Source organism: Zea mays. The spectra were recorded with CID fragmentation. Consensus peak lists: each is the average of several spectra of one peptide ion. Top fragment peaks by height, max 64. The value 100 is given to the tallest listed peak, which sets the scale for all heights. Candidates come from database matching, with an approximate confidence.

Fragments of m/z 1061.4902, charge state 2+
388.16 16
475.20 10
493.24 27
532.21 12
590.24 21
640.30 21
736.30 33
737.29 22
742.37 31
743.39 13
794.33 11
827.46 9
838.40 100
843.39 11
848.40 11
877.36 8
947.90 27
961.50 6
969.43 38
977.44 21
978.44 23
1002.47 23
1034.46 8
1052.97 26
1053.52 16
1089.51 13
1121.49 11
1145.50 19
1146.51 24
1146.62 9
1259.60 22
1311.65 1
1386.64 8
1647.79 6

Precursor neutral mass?
Using (m/z − 1.00728) × 2, the mass is 2120.966 Da.

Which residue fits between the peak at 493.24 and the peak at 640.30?
The gap equals 147.06 and corresponds to phenylalanine (F), which has a residue mass of 147.07.

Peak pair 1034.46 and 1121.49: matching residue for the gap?
The peaks are 87.03 apart, matching serine (S) with residue mass 87.03.

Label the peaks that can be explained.
493.24	y4
640.30	y5
838.40	y7
1145.50	y10
1386.64	y13
1647.79	y16
947.90	y18++
388.16	b3
475.20	b4
532.21	b5
736.30	b7
977.44	b10
1034.46	b11
1121.49	b12
1311.65	y12-H2O
1052.97	precursor-NH3++
737.29	b7 iso1
978.44	b10 iso1
1146.51	y10 iso1

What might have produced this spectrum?
NLC[Carbamidomethyl]SGGFGALGSYPTFTMNK [0.99]

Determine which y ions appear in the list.
y4, y5, y7, y10, y13, y16 and y18.

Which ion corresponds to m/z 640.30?
The peak at m/z 640.30 is y5: the last 5 residues (FTMNK), charge 1+.

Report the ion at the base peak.
mz=838.40; ion=y7; description=the last 7 residues (PTFTMNK), charge 1+